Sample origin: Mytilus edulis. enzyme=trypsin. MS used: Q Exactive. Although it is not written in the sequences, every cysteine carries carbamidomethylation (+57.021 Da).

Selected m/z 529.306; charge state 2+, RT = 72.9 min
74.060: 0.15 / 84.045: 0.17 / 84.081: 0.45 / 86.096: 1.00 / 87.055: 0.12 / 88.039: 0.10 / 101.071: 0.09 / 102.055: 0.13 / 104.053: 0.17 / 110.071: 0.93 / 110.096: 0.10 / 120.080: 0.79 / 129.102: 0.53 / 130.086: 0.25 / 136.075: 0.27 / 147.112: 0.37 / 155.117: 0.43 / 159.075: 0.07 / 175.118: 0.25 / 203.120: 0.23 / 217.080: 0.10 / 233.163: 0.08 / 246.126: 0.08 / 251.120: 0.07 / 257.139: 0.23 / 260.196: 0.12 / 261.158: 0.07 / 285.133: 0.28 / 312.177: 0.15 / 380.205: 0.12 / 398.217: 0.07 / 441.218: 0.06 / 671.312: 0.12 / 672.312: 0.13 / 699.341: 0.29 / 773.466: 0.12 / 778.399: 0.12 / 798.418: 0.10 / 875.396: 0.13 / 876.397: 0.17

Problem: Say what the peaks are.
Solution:
- imm. K-NH3, 84.081
- imm. L/I, 86.096
- imm. D, 88.039
- imm. H, 110.071
- imm. F, 120.080
- y1-H2O, 129.102
- y1-NH3, 130.086
- y1, 147.112
- FL-CO internal, 233.163
- a2, 257.139
- y2, 260.196
- FL internal, 261.158
- b2, 285.133
- b3-H2O, 380.205
- b3, 398.217
- b6, 699.341
- y7, 773.466
- b7, 798.418

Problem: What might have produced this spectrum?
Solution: HFLSVDVIK
Confidence in the match: 0.99

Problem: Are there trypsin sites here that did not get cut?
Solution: None present.

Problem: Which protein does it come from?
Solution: Beta-hexosaminidase (MEDL_60357, A0A8S3UT24), residues 183 to 191.

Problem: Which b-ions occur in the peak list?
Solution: b2, b3, b6 and b7.